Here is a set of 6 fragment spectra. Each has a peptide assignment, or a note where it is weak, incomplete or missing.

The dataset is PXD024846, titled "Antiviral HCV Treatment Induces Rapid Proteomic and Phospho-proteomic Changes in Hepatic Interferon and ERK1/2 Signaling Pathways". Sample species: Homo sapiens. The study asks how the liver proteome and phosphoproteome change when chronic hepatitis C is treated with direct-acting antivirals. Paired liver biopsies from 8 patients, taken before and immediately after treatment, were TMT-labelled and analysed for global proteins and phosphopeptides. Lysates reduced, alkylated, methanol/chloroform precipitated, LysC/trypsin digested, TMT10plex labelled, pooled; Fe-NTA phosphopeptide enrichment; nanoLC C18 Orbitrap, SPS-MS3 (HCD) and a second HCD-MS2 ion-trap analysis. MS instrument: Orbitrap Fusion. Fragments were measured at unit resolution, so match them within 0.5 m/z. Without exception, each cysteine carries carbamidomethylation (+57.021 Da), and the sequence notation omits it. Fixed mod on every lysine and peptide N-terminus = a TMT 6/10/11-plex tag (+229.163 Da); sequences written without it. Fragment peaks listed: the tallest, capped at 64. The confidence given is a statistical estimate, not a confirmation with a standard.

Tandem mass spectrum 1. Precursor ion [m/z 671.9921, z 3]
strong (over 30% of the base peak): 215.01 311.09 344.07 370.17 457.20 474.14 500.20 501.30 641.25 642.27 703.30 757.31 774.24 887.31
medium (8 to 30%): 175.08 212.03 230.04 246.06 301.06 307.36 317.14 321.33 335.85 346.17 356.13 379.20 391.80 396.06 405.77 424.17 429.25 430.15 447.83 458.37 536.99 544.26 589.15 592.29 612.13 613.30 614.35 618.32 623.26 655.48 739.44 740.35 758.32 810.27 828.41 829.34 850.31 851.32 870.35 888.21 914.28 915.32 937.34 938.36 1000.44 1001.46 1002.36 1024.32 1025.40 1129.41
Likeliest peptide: AAGALGSASSGS(ph)M(ox)PNLAAR
Probability: 0.80
Other possibilities: AAGALGSASS(ph)GSM(ox)PNLAAR 0.10
The doubt is over which residue is modified.
What each peak is, assuming the first: y1+ = 175.08; y2+ = 246.06; y3+ = 317.14; y4+ = 430.15; y5+ = 544.26; y6+ = 641.25; y6++ = 321.33; b1+ = 301.06; b4+ = 500.20; b5+ = 613.30; b7+ = 757.31; b8+ = 828.41; b10+ = 1002.36; y6-H2O+ = 623.26; y8-H2O+ = 937.34; b7-H2O+ = 739.44; a2+ = 344.07; b3+ or y8-H3PO4++ = 429.25; b5+ isotope = 614.35; b7+ isotope = 758.32; y8-H2O+ isotope = 938.36

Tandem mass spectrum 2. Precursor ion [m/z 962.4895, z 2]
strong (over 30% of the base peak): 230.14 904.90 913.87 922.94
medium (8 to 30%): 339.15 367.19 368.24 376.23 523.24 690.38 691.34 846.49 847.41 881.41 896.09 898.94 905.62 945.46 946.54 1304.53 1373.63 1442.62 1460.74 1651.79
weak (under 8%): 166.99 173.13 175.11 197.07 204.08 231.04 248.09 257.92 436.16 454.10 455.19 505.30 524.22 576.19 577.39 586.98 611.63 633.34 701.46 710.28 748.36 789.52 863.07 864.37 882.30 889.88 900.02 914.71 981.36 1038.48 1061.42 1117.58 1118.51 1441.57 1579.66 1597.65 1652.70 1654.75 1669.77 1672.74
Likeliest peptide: HSS(ph)WGDVGVGGSLK
Probability: 0.80
Other possibilities: HS(ph)SWGDVGVGGSLK 0.20
The doubt is over which residue is modified.
What each peak is, assuming the first: y1+ = 376.23; y4+ = 633.34; y5+ = 690.38; y6+ = 789.52; y7+ = 846.49; y8+ = 945.46; y10+ = 1117.58; b1+ = 367.19; b2+ = 454.10; b5+ = 864.37; b2-H2O+ = 436.16; b3-H3PO4+ = 523.24; b6-H3PO4+ = 881.41; b7-NH3+ = 1061.42; a1+ = 339.15; precursor-H3PO4++ = 913.87; b1+ isotope = 368.24; b3-H3PO4+ isotope = 524.22; b6-H3PO4+ isotope = 882.30; y8+ isotope = 946.54

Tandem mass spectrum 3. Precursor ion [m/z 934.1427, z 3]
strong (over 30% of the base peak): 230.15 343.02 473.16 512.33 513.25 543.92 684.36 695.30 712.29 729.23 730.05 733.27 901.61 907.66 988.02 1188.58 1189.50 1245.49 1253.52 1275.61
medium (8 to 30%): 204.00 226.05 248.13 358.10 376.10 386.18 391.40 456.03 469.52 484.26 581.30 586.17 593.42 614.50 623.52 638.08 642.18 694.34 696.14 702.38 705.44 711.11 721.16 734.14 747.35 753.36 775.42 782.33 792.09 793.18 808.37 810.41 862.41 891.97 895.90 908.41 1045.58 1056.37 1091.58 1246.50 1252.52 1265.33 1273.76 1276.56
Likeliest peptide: RGSS(ph)IPQFTNSPTM(ox)VIM(ox)VGLPAR
Probability: 0.35
Other possibilities: RGS(ph)SIPQFTNSPTM(ox)VIM(ox)VGLPAR 0.30; RGSSIPQFT(ph)NSPTM(ox)VIM(ox)VGLPAR 0.20; RGSSIPQFTNS(ph)PTM(ox)VIM(ox)VGLPAR 0.10
The doubt is over which residue is modified.
What each peak is, assuming the first: y3+ = 343.02; y4+ = 456.03; y13++ = 702.38; b1+ = 386.18; b5+ = 810.41; b6+ = 907.66; b9++ = 642.18; b3-H2O+ = 512.33; b5-H3PO4+ = 712.29; b7-H3PO4++ = 469.52; b9-H3PO4++ = 593.42; a1+ = 358.10; b12-H2O++ or a5+ = 782.33; precursor-H3PO4+++ = 901.61

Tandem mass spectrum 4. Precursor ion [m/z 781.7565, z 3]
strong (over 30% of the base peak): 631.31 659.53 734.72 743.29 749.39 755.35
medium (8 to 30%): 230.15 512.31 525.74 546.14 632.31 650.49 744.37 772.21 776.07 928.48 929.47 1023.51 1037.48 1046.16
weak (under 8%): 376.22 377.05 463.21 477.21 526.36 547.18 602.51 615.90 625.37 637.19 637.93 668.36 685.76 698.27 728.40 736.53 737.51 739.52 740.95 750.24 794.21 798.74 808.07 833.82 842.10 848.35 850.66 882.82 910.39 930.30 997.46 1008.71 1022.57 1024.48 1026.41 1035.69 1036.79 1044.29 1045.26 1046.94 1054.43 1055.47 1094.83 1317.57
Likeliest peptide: SGGDFKPTS(ph)PSLPASK
Probability: 0.70
Other possibilities: SGGDFKPT(ph)SPSLPASK 0.20; SGGDFKPTSPS(ph)LPASK 0.05
The doubt is over which residue is modified.
What each peak is, assuming the first: y1+ = 376.22; y2+ = 463.21; y4+ = 631.31; y5+ = 744.37; y7+ = 928.48; b4+ = 546.14; b6++ = 525.74; y7-H2O+ = 910.39; y8-H3PO4+ = 997.46; y12-H3PO4++ = 850.66; b9-H3PO4+ = 1317.57; b9-H3PO4++ = 659.53; b12-H3PO4++ = 808.07; a6+ = 1022.57; precursor-H3PO4+++ = 749.39; precursor-H2O+++ = 776.07; b4+ isotope = 547.18; y4+ isotope = 632.31; y7+ isotope = 929.47

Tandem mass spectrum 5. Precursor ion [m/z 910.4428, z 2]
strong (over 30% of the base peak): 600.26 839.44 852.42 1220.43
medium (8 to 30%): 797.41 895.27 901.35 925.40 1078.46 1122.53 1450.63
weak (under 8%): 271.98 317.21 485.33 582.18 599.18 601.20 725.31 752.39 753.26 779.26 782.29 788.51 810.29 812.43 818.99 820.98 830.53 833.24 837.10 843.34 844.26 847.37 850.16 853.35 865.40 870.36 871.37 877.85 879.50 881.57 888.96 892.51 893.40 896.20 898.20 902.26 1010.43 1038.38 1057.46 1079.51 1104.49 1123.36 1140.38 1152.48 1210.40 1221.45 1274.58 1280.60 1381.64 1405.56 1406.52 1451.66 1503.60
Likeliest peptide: SPADPIDLGGQTS(ph)PR
Probability: 0.98
What each peak is: y2+ = 271.98; y8+ = 895.27; y11+ = 1220.43; y14+ = 1503.60; b1+ = 317.21; b4+ = 600.26; b6+ = 810.29; b7+ = 925.40; b8+ = 1038.38; b10+ = 1152.48; b11+ = 1280.60; b12+ = 1381.64; y8-H3PO4+ = 797.41; y11-H3PO4+ = 1122.53; y14-H3PO4+ = 1405.56; b4-H2O+ = 582.18; b9-NH3+ = 1078.46; b13-H3PO4+ = 1450.63; precursor-H2O++ = 901.35; b4+ isotope = 601.20; y8+ isotope = 896.20; b9-NH3+ isotope = 1079.51; y11+ isotope = 1221.45; b13-H3PO4+ isotope = 1451.66

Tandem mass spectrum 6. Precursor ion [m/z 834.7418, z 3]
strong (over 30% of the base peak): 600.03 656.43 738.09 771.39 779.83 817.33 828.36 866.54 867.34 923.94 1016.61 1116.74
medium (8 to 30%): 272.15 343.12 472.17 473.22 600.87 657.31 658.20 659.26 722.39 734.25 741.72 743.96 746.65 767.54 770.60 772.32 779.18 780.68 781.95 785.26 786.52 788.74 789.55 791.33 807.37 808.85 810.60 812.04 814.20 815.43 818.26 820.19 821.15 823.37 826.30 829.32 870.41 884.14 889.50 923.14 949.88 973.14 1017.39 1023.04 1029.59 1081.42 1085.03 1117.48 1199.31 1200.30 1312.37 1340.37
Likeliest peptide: unassigned